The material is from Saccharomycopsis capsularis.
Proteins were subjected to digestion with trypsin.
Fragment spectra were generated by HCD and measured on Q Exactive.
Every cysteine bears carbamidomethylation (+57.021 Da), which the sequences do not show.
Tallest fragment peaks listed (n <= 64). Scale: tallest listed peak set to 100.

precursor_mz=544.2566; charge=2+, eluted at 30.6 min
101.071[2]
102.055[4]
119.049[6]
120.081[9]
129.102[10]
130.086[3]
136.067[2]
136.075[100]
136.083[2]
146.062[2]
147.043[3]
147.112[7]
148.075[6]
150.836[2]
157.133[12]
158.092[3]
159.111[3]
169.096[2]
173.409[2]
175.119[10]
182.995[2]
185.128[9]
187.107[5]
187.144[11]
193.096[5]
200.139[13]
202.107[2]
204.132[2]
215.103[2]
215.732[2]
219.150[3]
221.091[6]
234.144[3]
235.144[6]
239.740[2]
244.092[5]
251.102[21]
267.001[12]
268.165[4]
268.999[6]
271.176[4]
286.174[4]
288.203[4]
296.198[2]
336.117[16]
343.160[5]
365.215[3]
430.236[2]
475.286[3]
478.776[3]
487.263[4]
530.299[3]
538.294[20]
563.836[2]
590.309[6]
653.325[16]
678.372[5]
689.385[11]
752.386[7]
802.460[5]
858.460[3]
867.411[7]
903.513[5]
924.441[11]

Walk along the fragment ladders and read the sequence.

Charge 2+ and m/z 544.2566 put the neutral mass of the precursor at 1086.499 Da.

The y ions, taken from the C-terminus, build up from water plus a proton (19.018):
y1 175.119: +156.101 = R
y2 288.203: +113.084 = L/I
y4 538.294: +250.091 = tentatively S + Y, order unknown
y5 653.325: +115.031 = D
y6 752.386: +99.061 = V
y7 867.411: +115.025 = D
y8 924.441: +57.030 = G
Final y -> MH+: 163.06 = Y

Beginning at a proton (1.007), read the b ions from the N-terminus:
b2 221.091: +220.084 = tentatively G + Y, order unknown
b3 336.117: +115.026 = D

That gives YGDVD{250.091}LR; these steps do not settle the rest. I and L are not distinguished.

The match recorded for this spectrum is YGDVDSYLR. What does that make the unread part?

SY weighs 250.095, for the gap of 250.091.
The whole peptide comes to 1086.498 Da, against 1086.499 measured.

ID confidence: 99%
Fragment matches:
136.075  imm. Y
158.092  y1-NH3
175.119  y1
187.107  int. DV-CO
193.096  a2
215.103  int. DV
221.091  b2
251.102  int. SY
271.176  y2-NH3
288.203  y2
336.117  b3
538.294  y4
653.325  y5
752.386  y6
867.411  y7
924.441  y8